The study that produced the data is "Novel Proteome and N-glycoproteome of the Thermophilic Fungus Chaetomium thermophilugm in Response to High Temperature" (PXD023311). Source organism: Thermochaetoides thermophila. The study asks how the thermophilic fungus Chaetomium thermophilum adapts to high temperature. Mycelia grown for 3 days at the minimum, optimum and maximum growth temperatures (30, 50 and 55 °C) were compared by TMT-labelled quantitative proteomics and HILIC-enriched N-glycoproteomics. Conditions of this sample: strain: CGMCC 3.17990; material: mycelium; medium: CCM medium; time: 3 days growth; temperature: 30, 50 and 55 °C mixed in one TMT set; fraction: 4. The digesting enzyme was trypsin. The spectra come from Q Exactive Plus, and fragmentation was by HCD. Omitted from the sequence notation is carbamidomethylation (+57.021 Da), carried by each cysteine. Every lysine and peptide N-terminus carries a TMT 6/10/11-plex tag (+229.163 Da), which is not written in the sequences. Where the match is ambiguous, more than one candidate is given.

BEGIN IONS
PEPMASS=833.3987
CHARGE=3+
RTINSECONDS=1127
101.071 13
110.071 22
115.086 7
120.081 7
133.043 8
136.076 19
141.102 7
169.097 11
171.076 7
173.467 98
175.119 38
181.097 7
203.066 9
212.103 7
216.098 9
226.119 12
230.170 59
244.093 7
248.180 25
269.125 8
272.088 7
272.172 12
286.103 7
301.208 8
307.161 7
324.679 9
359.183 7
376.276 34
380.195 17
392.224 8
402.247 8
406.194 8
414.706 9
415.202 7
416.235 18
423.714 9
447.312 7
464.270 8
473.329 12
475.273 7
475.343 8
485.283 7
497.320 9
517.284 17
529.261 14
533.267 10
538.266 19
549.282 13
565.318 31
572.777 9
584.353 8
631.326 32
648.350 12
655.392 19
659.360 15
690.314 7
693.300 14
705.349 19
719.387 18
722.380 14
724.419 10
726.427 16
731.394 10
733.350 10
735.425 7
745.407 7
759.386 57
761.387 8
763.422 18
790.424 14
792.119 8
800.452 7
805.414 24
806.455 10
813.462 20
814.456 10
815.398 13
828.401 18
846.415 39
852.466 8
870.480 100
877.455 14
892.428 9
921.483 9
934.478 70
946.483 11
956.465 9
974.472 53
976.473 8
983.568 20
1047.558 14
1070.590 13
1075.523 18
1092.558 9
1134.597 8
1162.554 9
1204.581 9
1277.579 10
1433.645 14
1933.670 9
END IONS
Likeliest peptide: ADTNQSQTSDSSIGSAAVM[+15.9949]VQR
Conf.: high, 90%
Mods: oxidation on M19
Theoretical neutral mass: 2497.1917 Da
From protein: Autophagy-related protein 29 (CTHT_0012420, G0S157)
Position in protein: 401-422
Measured neutral mass: 2497.174 Da
Ions assigned:
y9-CH4SO	870.480
y9	934.478
tag ion	230.170
b5	759.386
b7	974.472
b6	846.415
y1	175.119
b4	631.326
y10-CH4SO	983.568
y8-CH4SO	813.462
y6-CH4SO	655.392
b6-H2O	828.401
y6	719.387
b8	1075.523
b2	416.235
b3	517.284
y7-CH4SO	726.427
b12-H2O	1433.645
y7	790.424
y8	877.455
y10	1047.558
y4	549.282
y11-CH4SO	1070.590
immonium Q	101.071
y5	648.350
a7	946.483
b10	1277.579
internal GSA	216.098
b9	1162.554
y5^2	324.679
b7-H2O	956.465
y11	1134.597
y3	402.247
b1	301.208
y5-CH4SO	584.353
y4-CH4SO	485.283